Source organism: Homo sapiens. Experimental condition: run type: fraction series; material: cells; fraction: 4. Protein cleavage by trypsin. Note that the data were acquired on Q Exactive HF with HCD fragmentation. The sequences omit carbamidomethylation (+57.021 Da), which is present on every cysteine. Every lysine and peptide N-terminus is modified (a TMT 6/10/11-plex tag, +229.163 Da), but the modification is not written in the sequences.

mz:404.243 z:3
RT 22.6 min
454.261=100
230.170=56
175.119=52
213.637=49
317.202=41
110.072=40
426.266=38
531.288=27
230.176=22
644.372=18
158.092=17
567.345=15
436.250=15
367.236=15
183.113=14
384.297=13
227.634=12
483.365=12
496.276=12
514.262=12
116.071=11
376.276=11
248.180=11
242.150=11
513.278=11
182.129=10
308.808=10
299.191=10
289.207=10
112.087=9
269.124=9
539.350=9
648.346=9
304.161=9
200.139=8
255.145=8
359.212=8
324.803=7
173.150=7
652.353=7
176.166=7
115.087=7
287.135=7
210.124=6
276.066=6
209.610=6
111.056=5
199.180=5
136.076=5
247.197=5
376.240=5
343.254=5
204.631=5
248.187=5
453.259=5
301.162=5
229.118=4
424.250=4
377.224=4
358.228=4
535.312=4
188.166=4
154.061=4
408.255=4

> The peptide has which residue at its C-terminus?
Arginine [R].

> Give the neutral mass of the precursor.
A neutral mass of 1209.707 Da follows from (m/z − 1.00728) × 3.

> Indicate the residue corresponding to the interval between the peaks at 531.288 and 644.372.
The difference is 113.084, which corresponds to leucine or isoleucine (L/I), residue mass 113.084.

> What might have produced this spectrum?
SHLIQVER (99%)

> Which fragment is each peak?
y1 (175.119), y2 (304.161), y4 (531.288), y5 (644.372), b1 (317.202), b2 (454.261), b2²⁺ (227.634), b3 (567.345), y1-NH3 (158.092), y2-NH3 (287.135), y4-H2O (513.278), y4-NH3 (514.262), b2-H2O (436.250), a1 (289.207), a2 (426.266), a3 (539.350), internal VE (229.118), internal IQ (242.150), imm H (110.072), imm R-NH3 (112.087), cleaved tag (230.170)

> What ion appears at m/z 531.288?
The peak at m/z 531.288 is the ion y4, which here means the last 4 residues (QVER), charge 1+.

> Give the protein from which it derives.
Mitotic spindle assembly checkpoint protein MAD1 (MAD1L1, Q9Y6D9), residues 62 to 69.

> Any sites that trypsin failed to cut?
There are none.